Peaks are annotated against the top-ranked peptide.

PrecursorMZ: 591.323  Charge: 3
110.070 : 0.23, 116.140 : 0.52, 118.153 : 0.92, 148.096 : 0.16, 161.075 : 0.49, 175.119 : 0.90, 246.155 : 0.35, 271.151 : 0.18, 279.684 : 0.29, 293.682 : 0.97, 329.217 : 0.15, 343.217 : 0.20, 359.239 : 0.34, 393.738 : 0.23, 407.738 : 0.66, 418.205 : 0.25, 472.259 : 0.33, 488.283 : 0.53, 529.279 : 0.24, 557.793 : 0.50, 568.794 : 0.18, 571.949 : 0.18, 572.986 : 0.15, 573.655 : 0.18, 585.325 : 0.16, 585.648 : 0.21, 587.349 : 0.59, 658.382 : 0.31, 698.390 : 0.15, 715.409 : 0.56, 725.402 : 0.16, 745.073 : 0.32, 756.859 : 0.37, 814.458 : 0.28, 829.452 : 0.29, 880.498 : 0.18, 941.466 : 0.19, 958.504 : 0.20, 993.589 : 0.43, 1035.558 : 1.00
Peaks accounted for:
m/z 175.119: y1
m/z 246.155: y2
m/z 293.682: b5++
m/z 343.217: b6++
m/z 359.239: y3
m/z 407.738: b7++
m/z 472.259: b8++
m/z 488.283: y4
m/z 529.279: b9++
m/z 557.793: b10++
m/z 585.325: precursor-H2O+++
m/z 585.648: precursor-NH3+++
m/z 587.349: y5
m/z 658.382: y6
m/z 698.390: y7-NH3
m/z 715.409: y7
m/z 814.458: b7
m/z 829.452: y8
m/z 941.466: y9-NH3
m/z 958.504: y9
Possible sequences:
  (me2)-KGK(me2)SEVEENGAVEIAR | about even, 60%
  K(me2)GK(me2)SEVEENGAVEIAR | less likely, 30%
Organism: Mus musculus

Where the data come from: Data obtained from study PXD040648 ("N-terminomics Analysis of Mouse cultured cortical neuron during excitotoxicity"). Origin (species): Mus musculus. Sample conditions: strain: C57BL/6; material: primary cortical neurons (embryonic, 7 days in vitro); medium: neurobasal medium with B27; extract: N-terminal peptide enrichment (TAILS); fraction: fraction 2. Peptides were generated by digestion with trypsin. These are HCD spectra acquired on LTQ Orbitrap.